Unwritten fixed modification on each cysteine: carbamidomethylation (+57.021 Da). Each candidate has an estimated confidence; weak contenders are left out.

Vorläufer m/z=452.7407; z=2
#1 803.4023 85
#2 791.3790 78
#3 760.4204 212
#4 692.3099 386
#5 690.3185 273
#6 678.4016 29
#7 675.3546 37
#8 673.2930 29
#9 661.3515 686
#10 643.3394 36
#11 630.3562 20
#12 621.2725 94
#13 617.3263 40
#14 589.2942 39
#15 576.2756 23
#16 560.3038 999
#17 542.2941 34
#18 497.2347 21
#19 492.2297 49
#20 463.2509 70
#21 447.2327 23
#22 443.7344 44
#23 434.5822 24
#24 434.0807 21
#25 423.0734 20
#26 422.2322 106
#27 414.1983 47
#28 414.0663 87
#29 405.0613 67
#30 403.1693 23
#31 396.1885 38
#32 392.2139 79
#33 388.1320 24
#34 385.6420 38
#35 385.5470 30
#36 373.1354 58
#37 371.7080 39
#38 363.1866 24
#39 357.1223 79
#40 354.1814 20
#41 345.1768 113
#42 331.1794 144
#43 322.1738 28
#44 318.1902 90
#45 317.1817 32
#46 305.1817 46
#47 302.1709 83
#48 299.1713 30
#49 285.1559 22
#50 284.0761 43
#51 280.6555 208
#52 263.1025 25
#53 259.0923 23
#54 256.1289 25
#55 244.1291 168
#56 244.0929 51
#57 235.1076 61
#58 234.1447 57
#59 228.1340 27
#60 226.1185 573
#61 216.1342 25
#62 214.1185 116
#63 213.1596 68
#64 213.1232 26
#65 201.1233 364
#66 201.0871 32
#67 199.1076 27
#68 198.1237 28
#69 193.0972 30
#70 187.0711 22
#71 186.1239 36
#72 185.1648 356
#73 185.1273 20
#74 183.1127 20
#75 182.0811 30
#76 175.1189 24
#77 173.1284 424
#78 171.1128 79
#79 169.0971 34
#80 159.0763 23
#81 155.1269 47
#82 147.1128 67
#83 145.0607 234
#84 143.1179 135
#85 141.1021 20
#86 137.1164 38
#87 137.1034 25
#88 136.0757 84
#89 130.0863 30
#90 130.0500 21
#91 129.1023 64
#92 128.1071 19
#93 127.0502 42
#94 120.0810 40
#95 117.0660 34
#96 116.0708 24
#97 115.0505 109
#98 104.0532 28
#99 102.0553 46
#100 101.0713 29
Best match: [Carbamyl]-TVTPASSAK, probability 95%
Modifications: carbamylation on the N-terminus
Chemical formula: C37H65N11O15
Calculated mass: 903.4662 Da
Precursor error: +0.8 ppm
Explained intensity: 52%
Bond coverage: 7 of 8
From protein: Dihydropyrimidinase-related protein 2 (DPYSL2, Q16555)
Organism: Homo sapiens
Order not shown by the fragments: S7-A8
Assigned peaks: {"147.1128": "y(1)+ +K", "305.1817": "y(3)+ +SA", "392.2139": "y(4)+ +S", "463.2509": "y(5)+ +A", "560.3038": "y(6)+ +P", "280.6555": "y(6)++", "661.3515": "y(7)+ +T", "331.1794": "y(7)++", "760.4204": "y(8)+ +V", "145.0607": "b(1)+ +[Carbamyl]-T", "244.1291": "b(2)+ +V", "345.1768": "b(3)+ +T", "129.1023": "y(1)-H2O+", "130.0863": "y(1)-NH3+", "201.1233": "y(2)-NH3+", "542.2941": "y(6)-H2O+", "643.3394": "y(7)-H2O+", "322.1738": "y(7)-H2O++", "371.7080": "y(8)-H2O++", "226.1185": "b(2)-H2O+", "117.0660": "a(1)+", "216.1342": "a(2)+", "317.1817": "a(3)+", "443.7344": "p-H2O++", "141.1021": "internal PA-CO", "159.0763": "internal AS", "169.0971": "internal PA", "171.1128": "internal TP-CO", "199.1076": "internal TP", "256.1289": "internal PAS", "414.1983": "internal PASSA"}

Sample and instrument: The sample was sourced from Homo sapiens. Peptides were produced with trypsin as the protease. Ions fragmented via HCD.